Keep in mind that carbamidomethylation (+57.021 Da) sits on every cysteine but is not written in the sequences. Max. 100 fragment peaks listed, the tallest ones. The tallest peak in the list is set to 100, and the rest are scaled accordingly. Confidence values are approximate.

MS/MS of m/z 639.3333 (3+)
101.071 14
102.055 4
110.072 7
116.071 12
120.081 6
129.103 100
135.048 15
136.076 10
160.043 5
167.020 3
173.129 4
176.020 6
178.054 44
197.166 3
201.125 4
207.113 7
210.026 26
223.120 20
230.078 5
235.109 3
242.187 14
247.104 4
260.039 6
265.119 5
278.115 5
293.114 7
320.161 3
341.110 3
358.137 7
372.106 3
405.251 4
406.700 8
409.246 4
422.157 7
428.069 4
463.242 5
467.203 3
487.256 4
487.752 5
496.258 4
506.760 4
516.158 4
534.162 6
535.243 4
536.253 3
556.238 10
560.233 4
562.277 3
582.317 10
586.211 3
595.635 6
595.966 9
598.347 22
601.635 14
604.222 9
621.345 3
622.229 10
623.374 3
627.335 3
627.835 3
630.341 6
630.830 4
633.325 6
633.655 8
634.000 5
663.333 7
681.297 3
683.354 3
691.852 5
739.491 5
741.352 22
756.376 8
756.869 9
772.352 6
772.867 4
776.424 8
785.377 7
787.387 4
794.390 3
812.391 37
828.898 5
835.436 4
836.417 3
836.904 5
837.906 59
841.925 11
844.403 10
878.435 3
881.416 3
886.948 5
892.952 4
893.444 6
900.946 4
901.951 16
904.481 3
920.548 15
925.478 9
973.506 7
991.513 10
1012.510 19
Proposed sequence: IKYEELQSLAGKHGDDL - 99%
PTMs: none
Calculated monoisotopic mass: 1914.9687 Da
Error: +4.9 ppm
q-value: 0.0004
Neutral mass: 1914.978 Da
Order not fixed by the main ion series: G11-K12, H13-D15
Annotation: 101.071 (Imm-Q), 102.055 (Imm-E), 110.072 (Imm-H), 136.076 (Imm-Y), 242.187 (b2), 405.251 (b3), 406.700 (y8^2), 422.157 (internal YEE), 463.242 (y9^2), 487.256 (b8-H2O^2), 487.752 (b8-NH3^2), 496.258 (b8^2), 506.760 (y10^2), 535.243 (internal YEEL), 556.238 (y5), 562.277 (y11-NH3^2), 601.635 (y16^3), 627.335 (y12^2), 627.835 (y12^2 M+1), 633.325 (precursor-H2O^3), 633.655 (precursor-NH3^3), 663.333 (b5), 691.852 (y13^2), 741.352 (y7), 756.376 (y14^2), 776.424 (b6), 794.390 (y8-H2O), 812.391 (y8), 828.898 (y15-H2O^2), 835.436 (b15^2), 837.906 (y15^2), 892.952 (b16^2), 893.444 (y16-NH3^2), 901.951 (y16^2), 904.481 (b7), 925.478 (y9), 973.506 (b8-H2O), 991.513 (b8), 1012.510 (y10)

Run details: In terms of species, the sample is from Homo sapiens. Sample conditions: genotype: wild type. The peptides went into the measurement without being digested by a protease. The spectra were recorded on Orbitrap Exploris 480.